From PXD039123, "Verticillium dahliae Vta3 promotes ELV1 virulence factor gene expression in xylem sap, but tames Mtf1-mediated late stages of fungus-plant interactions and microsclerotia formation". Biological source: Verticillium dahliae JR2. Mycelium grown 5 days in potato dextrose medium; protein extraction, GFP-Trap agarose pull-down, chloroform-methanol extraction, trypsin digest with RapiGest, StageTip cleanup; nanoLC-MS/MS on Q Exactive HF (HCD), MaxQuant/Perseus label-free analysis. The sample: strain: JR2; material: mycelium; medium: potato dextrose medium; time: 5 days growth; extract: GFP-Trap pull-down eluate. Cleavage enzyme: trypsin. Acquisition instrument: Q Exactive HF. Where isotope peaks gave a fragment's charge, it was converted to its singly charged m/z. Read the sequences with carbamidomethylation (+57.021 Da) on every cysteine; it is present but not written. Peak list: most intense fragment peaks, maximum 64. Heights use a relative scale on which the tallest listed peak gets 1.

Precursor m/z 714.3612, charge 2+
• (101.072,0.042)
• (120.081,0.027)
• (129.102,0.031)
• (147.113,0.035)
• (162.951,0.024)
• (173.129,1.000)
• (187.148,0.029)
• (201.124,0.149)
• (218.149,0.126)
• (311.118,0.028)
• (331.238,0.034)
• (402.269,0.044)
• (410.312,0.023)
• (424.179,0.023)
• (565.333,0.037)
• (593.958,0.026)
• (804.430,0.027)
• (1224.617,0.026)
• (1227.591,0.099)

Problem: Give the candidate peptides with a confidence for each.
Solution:
#1 TVDGSFQQYAIAK, probability 99%

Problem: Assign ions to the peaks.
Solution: 101.072 imm(Q); 120.081 imm(F); 129.102 y1-H2O; 147.113 y1; 173.129 a2; 201.124 b2; 218.149 y2; 331.238 y3; 402.269 y4; 565.333 y5; 804.430 y7-NH3; 1227.591 y11

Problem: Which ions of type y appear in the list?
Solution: y1, y2, y3, y4, y5 and y11.

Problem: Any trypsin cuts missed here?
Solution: No site was missed.

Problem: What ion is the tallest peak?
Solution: You are looking at a2 at m/z 173.129, which corresponds to the first 2 residues (TV), charge 1+, minus CO.

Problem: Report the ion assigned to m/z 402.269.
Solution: m/z 402.269, ion y4, the last 4 residues (AIAK), charge 1+.